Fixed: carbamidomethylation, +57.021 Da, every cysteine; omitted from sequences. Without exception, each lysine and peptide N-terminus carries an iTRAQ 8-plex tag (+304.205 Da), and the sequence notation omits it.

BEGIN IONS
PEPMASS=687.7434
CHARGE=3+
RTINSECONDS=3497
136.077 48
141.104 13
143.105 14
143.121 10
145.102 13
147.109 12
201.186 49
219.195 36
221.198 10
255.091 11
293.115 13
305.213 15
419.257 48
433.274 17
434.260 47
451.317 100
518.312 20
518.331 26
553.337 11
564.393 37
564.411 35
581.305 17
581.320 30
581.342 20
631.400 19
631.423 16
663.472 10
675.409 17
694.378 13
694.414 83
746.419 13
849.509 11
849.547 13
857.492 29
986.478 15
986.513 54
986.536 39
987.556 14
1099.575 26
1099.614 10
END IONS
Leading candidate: EFLYEILGEVIK
P(correct): 99%
PTMs: only the fixed ones | Chemical formula: C84[13C]14H157N19[15N]2O26 | Precursor error: +3.1 ppm | Explained intensity: 50% | Backbone bonds with an ion: 10 of 11 | Neutral mass: 2060.208 Da | Stretches of unproven order: G8-E9
What each peak is:
m/z 451.317: y1+
m/z 694.414: b3+
m/z 986.513: b5+
m/z 136.077: Y immonium
m/z 434.260: b1+
m/z 564.411: y2+
m/z 581.320: b2+
m/z 857.492: b4+
m/z 675.409: y9-H2O++
m/z 305.213: tag ion
m/z 849.547: y5+
m/z 293.115: internal YE
m/z 553.337: a2+
m/z 663.472: y3+
m/z 1099.614: b6+

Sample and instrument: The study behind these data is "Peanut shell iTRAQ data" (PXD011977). The material is from Arachis hypogaea. Conditions of this sample: run type: fraction series; material: shell; extract: high-pH reversed-phase peptide fraction; itraq channels: mixed treatment conditions. The digest was prepared with trypsin. Analysis was carried out on TripleTOF 5600.